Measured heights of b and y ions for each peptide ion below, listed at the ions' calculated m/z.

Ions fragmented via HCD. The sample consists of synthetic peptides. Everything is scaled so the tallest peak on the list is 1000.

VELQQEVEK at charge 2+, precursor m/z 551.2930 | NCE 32
(147.113,120) y1
(229.118,1000) b2
(276.155,110) y2
(342.202,60) b3
(375.224,110) y3
(380.695,40) y6^2
(437.237,140) y7^2
(470.261,20) b4
(504.266,130) y4
(598.320,50) b5
(632.325,350) y5
(727.362,60) b6
(760.384,360) y6
(873.468,980) y7
(1002.510,290) y8

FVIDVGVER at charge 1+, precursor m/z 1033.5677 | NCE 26
(175.119,170) y1
(247.144,20) b2
(460.251,40) y4
(475.255,30) b4
(559.320,1000) y5
(574.324,50) b5
(631.345,40) b6
(674.347,20) y6
(730.413,50) b7

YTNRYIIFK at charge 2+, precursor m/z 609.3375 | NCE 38
(147.113,745) y1
(265.118,51) b2
(268.135,51) b4^2
(294.181,561) y2
(349.666,41) b5^2
(406.208,31) b6^2
(407.265,71) y3
(527.806,20) y8^2
(535.262,490) b4
(683.413,20) y5
(698.326,673) b5
(811.410,1000) b6
(924.494,612) b7
(953.557,82) y7
(1054.604,122) y8
(1071.562,71) b8

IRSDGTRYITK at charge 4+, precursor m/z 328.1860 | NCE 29
(147.113,510) y1
(236.629,40) b4^2
(248.160,390) y2
(270.192,180) b2
(340.708,60) y5^2
(357.224,70) b3
(361.245,30) y3
(391.232,100) y6^2
(393.714,270) b7^2
(399.551,1000) y10^3
(419.743,510) y7^2
(472.251,100) b4
(475.246,520) b8^2
(477.256,100) y8^2
(520.772,60) y9^2
(524.308,40) y4
(529.273,30) b5
(531.788,40) b9^2
(630.321,30) b6
(838.478,40) y7

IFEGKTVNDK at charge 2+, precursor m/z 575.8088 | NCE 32
(147.113,100) y1
(261.160,430) b2
(262.140,90) y2
(376.183,160) y3
(381.211,90) y7^2
(390.202,50) b3
(445.733,230) y8^2
(475.251,80) y4
(519.267,1000) y9^2
(575.319,20) b5
(576.299,600) y5
(676.366,40) b6
(704.394,70) y6
(761.415,650) y7
(775.435,30) b7
(889.478,10) b8
(890.458,990) y8
(1004.505,50) b9
(1037.526,400) y9

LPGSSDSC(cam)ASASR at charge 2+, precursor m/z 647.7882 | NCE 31
(175.119,30) y1
(211.144,40) b2
(262.151,20) y2
(268.166,20) b3
(333.188,20) y3
(355.198,20) b4
(420.220,50) y4
(491.257,40) y5
(557.257,10) b6
(591.246,1000) y12^2
(651.288,50) y6
(738.320,160) y7
(853.347,80) y8
(940.379,120) y9
(1027.411,110) y10
(1084.432,360) y11
(1181.485,60) y12

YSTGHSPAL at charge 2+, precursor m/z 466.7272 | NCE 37
(132.102,1000) y1
(203.139,292) y2
(251.103,277) b2
(300.192,646) y3
(387.224,385) y4
(401.180,62) b8^2
(524.283,108) y5
(546.231,200) b5
(581.304,62) y6
(633.263,415) b6
(682.352,138) y7
(730.315,77) b7
(769.384,169) y8
(801.353,123) b8

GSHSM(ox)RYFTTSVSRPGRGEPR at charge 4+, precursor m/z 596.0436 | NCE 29
(175.119,90) y1
(272.172,1000) y2
(282.120,100) b3
(336.648,20) b6^2
(369.152,20) b4
(384.709,40) y7^2
(399.886,30) y11^3
(418.179,60) b7^2
(433.569,50) y12^3
(467.252,60) y13^3
(491.714,90) b8^2
(506.276,50) y9^2
(516.274,30) y14^3
(542.237,70) b9^2
(599.326,140) y11^2
(622.662,40) y16^3
(641.980,30) b17^3
(649.850,170) y12^2
(671.674,40) y17^3
(700.374,200) y13^2
(700.685,310) y18^3
(704.001,730) b19^3
(746.371,90) y19^3
(773.908,50) y14^2
(855.440,30) y15^2

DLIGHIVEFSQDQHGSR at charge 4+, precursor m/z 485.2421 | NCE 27
(175.119,20) y1
(228.619,40) y4^2
(229.118,270) b2
(262.151,10) y2
(292.649,40) y5^2
(319.172,90) y3
(342.202,30) b3
(350.162,30) y6^2
(414.191,40) y7^2
(456.231,90) y4
(457.707,170) y8^2
(513.915,350) y13^3
(531.242,200) y9^2
(532.922,510) y14^3
(536.283,60) b5
(570.617,1000) y15^3
(584.290,50) y5
(595.763,180) y10^2
(608.311,20) y16^3
(645.297,320) y11^2
(649.367,90) b6
(699.317,70) y6
(701.839,210) y12^2
(748.435,20) b7
(770.369,20) y13^2
(798.879,20) y14^2
(827.375,30) y7
(877.478,30) b8
(914.407,50) y8
(1061.476,30) y9
(1190.518,20) y10